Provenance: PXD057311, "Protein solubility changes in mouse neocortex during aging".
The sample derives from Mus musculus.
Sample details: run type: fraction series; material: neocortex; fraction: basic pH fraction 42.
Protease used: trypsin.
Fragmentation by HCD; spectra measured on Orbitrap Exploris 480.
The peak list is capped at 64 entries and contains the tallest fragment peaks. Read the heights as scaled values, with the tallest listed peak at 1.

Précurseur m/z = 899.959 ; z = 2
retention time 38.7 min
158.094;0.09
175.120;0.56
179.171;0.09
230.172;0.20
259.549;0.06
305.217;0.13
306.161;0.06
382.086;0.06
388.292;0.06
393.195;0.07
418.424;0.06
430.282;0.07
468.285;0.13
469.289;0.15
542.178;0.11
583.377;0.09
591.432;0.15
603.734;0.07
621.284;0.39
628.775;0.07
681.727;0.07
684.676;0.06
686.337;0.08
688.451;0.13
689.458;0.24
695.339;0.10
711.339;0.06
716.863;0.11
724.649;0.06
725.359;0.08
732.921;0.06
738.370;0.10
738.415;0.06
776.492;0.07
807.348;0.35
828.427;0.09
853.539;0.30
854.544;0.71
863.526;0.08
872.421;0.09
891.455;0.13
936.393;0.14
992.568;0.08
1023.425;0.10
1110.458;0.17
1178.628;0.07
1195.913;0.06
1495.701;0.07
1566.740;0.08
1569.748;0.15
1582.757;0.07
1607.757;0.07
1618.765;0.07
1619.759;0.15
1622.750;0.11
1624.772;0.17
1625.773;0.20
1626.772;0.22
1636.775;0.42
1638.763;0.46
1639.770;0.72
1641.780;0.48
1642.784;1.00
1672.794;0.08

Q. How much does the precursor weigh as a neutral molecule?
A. From (m/z − 1.00728) × 2 we get 1797.903 Da.

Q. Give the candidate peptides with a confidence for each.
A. [+42.0106]-TLK[+304.2071]SSEGEGGNSMR
Probability: 99%

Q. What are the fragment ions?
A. y1+ = 175.12 | y2+ = 306.16 | y3+ = 393.20 | y6+ = 621.28 | y8+ = 807.35 | y9+ = 936.39 | y10+ = 1023.43 | y11+ = 1110.46 | y13++ = 828.43 | b3+ = 689.46 | b4+ = 776.49 | b5+ = 863.53 | b6+ = 992.57 | b8+ = 1178.63 | y1-NH3+ = 158.09 | b12-H2O++ = 738.37 | b13-NH3+ = 1607.76 | tag ion = 305.22

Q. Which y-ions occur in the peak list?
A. y1, y2, y3, y6, y8, y9, y10, y11 and y13.

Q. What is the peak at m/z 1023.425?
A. It is y10+ at m/z 1023.425: the last 10 residues (SEGEGGNSMR), charge 1+.

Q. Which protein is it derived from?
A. 55 kDa erythrocyte membrane protein (Mpp1, P70290), residues 2 to 15.